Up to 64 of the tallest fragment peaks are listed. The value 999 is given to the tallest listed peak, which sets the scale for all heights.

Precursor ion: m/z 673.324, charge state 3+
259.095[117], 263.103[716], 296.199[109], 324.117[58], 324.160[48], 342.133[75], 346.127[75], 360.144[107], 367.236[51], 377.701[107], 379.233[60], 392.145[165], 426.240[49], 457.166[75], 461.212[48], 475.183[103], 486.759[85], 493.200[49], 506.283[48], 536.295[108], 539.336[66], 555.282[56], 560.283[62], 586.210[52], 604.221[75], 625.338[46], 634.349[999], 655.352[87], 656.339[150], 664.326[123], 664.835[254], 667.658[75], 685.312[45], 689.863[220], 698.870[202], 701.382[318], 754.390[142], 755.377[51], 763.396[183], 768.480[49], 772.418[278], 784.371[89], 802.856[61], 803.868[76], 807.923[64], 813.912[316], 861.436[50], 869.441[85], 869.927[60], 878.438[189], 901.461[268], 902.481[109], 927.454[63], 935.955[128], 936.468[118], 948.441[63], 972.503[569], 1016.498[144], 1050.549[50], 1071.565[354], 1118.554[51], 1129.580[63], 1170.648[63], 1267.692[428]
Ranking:
#1 FDETEEPVVAEAPKEEAK - high, 99%
Theoretical neutral mass: 2016.9528 Da
Share of listed intensity explained: 72%
Backbone bonds with an ion: 12 of 17
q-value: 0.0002
From protein: DNA-directed RNA polymerase subunit alpha (rpoA, Q1D748)
Residues: 237-254
Precursor neutral mass: 2016.950 Da
Interpreted peaks: y_6 = 701.382, y_7 = 772.418, y_8 = 901.461, y_9 = 972.503, y_9++ = 486.759, y_10 = 1071.565, y_10++ = 536.295, y_11 = 1170.648, y_12 = 1267.692, y_12++ = 634.349, y_13++ = 698.870, y_14++ = 763.396, y_15++ = 813.912, y_16++ = 878.438, y_17++ = 935.955, b_2 = 263.103, b_3 = 392.145, b_4 = 493.200, y_12-H2O++ = 625.338, y_13-H2O++ = 689.863, y_14-H2O++ = 754.390, y_16-H2O++ = 869.441, y_16-NH3++ = 869.927, y_17-NH3++ = 927.454, b_4-H2O = 475.183, b_5-H2O = 604.221, parent-NH3+++ = 667.658, int(EE) = 259.095, int(PVV) = 296.199, int(DET) = 346.127, int(PVVA) = 367.236, int(PKEEA) = 555.282

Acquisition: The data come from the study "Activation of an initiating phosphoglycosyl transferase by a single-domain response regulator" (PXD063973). The specimen is from Myxococcus xanthus DK 1622. Experimental condition: strain: DK1622 background; material: cells. Digestion: trypsin. Instrument: Orbitrap Exploris 480, HCD.